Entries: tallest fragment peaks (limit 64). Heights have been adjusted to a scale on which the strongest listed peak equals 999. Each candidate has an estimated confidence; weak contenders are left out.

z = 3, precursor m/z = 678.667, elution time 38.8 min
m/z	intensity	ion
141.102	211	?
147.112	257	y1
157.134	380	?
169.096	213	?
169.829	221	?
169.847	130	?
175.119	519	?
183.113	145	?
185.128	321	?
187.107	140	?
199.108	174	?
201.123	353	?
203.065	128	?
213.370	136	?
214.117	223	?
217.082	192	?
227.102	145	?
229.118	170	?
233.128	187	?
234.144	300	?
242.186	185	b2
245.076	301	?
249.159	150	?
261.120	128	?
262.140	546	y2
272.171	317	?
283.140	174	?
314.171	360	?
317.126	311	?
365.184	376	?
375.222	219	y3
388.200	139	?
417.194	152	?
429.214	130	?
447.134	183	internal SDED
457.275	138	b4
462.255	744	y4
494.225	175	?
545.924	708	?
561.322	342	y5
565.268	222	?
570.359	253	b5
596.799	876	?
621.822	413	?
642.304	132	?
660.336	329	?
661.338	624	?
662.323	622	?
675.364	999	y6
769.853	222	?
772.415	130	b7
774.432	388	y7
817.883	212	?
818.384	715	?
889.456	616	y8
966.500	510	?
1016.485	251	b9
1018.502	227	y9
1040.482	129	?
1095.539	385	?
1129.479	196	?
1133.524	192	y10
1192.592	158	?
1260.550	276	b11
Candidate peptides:
  LKQSISDEDEDVNVSIDK (firm)
PTMs: none
Chemical formula: C84H140N22O36
Monoisotopic mass: 2032.9801 Da
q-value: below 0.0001
Stretches of unproven order: L1-K2, Q3-S4, S6-D7

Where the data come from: Origin (species): Maribacter sp. MAR_2009_72. Recorded for this sample: strain: MAR_2009_72 (DSM 29384); material: cells; medium: HaHa_100V with 0.3 g/L casamino acids; treatment: galactose; dose: 2 g/L; time: harvest at OD600 0.25. The digesting enzyme was trypsin. Instrument: Q Exactive HF (fragmentation by HCD).